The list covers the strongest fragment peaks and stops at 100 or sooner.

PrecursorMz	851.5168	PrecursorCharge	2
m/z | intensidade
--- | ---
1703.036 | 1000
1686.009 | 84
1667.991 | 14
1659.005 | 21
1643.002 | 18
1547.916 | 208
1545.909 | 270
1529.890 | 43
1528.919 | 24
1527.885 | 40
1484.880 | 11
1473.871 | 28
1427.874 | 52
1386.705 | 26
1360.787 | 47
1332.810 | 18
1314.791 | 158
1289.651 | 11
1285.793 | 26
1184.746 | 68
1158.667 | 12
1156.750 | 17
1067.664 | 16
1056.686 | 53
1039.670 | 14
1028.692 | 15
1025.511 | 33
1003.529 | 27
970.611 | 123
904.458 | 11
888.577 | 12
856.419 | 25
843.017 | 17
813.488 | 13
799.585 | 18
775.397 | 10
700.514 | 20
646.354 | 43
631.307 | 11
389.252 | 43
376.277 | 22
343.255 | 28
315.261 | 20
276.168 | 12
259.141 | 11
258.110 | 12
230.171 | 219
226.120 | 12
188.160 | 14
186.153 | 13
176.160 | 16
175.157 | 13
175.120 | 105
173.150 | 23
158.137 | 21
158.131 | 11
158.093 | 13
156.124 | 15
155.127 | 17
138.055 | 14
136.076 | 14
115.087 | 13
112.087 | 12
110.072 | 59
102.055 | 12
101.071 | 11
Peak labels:
- y1 +R, 175.120
- y2 +T, 276.168
- y3 +L, 389.252
- y5 +QE, 646.354
- y6 +E, 775.397
- b1 +[TMT6plex]-L, 343.255
- b2 +K[TMT6plex], 700.514
- b3 +V, 799.585
- b5 +QE, 1056.686
- b6 +Q, 1184.746
- y1-NH3, 158.093
- y2-NH3, 259.141
- a1, 315.261
- a5, 1028.692
- a6, 1156.750
- imm Q, 101.071
- imm E, 102.055
- imm R-NH3, 112.087
- cleaved tag, 230.171
Sequence: [TMT6plex]-LK[TMT6plex]VQEQELTR
Match confidence: 0.99
Modified residues: a TMT 6/10/11-plex tag on the N-terminus and a TMT 6/10/11-plex tag on K2
Formula: C69[13C]8H134N18[15N]2O22
Calculated mass: 1701.0191 Da
Error: -0.0 ppm
Bond coverage: 9 of 9
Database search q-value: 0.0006
Neutral mass: 1701.019 Da
Residues whose order the peaks leave open: none

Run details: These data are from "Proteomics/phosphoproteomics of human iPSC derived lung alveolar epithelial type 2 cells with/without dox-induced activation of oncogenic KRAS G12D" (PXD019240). Organism of origin: Homo sapiens. Conditions of this sample: strain: iPSC line with NKX2-1 GFP and SFTPC tdTomato reporters; material: iPSC-derived alveolar epithelial type 2 cells; genotype: doxycycline-inducible KRAS G12D in AAVS1; extract: whole proteome; tmt mix: doxycycline vs vehicle. The proteins had been digested by trypsin. For these measurements the instrument was Q Exactive HF-X. Fragments with a clear isotope pattern were recalculated as singly charged ions.